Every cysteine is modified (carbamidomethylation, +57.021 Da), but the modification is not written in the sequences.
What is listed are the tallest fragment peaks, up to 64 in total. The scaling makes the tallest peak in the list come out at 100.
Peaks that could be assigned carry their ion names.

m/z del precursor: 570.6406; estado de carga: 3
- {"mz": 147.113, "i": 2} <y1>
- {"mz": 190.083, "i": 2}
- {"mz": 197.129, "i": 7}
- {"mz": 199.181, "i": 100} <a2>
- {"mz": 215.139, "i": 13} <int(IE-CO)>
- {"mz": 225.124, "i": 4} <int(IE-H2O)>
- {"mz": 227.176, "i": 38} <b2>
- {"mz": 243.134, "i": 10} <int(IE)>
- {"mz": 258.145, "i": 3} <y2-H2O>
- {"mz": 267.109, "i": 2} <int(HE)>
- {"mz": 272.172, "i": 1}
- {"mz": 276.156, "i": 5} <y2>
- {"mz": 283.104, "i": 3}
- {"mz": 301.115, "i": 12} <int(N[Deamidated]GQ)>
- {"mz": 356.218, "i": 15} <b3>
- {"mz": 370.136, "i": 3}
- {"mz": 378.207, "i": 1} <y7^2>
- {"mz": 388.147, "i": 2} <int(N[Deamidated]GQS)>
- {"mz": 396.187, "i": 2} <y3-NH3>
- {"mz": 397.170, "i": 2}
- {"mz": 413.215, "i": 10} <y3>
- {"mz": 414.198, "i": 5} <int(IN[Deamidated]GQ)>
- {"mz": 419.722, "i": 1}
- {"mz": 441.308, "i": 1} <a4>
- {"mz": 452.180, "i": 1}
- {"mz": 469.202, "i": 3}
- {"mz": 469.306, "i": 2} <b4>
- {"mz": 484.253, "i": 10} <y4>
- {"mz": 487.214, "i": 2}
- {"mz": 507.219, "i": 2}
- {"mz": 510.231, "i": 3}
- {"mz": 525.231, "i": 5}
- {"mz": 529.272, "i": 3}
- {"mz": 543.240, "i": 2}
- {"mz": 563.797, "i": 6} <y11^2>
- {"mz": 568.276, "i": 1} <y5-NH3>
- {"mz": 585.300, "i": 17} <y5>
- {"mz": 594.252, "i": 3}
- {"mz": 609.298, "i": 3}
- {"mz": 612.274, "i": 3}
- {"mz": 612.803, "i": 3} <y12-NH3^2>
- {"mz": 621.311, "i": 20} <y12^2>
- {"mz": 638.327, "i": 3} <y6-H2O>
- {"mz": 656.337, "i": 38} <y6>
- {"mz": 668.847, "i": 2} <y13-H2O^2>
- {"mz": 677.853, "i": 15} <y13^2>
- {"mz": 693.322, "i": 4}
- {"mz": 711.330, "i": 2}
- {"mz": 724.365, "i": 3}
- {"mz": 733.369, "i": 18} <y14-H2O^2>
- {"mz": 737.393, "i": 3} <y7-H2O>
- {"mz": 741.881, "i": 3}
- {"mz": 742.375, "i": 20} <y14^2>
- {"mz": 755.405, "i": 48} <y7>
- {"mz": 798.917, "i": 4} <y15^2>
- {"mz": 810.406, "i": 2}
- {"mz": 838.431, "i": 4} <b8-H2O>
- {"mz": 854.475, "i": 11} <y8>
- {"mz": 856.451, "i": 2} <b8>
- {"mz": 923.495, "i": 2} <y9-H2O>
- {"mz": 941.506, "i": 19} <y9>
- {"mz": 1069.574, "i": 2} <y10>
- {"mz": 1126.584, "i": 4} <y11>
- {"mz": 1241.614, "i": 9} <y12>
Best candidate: IIEIN[Deamidated]GQSVVATAHEK (0.99)
Mods: deamidation on N5
Bonds covered: 15 of 15
Protein's organism: Homo sapiens
Precursor neutral mass: 1708.900 Da
Order taken from the database: none

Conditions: The sample material stems from Homo sapiens. Digestion protease: trypsin. Fragment ions were generated by HCD.